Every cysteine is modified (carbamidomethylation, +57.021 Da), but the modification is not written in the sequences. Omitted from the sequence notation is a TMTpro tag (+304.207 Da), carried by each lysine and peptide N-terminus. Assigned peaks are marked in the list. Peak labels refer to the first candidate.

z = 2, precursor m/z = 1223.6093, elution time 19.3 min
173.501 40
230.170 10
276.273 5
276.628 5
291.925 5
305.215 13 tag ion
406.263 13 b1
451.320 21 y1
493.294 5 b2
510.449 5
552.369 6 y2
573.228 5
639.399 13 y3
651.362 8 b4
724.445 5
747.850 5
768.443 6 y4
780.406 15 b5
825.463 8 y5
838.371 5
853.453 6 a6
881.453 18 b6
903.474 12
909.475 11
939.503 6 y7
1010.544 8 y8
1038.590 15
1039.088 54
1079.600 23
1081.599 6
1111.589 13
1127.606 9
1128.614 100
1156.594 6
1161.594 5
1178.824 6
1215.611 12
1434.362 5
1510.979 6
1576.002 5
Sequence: TSGTETPSANGEAGGGESTK
Estimated confidence: almost certain, 99%
Modifications: only the fixed ones | Chemical formula: C87[13C]14H166N24[15N]4O41 | Error: -3.1 ppm | Share of listed intensity explained: 28% | Bonds covered: 12 of 19 | Taxon: Rattus norvegicus | Order not shown by the fragments: G3-T4, P7-E12

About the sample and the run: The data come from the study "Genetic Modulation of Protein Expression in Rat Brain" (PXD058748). organism=Rattus norvegicus. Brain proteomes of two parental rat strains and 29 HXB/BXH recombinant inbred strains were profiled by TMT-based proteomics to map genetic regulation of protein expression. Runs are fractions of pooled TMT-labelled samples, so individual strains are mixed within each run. Conditions of this sample: material: whole brain. Digestion protease: trypsin. Note that the data were acquired on Orbitrap Fusion with HCD fragmentation.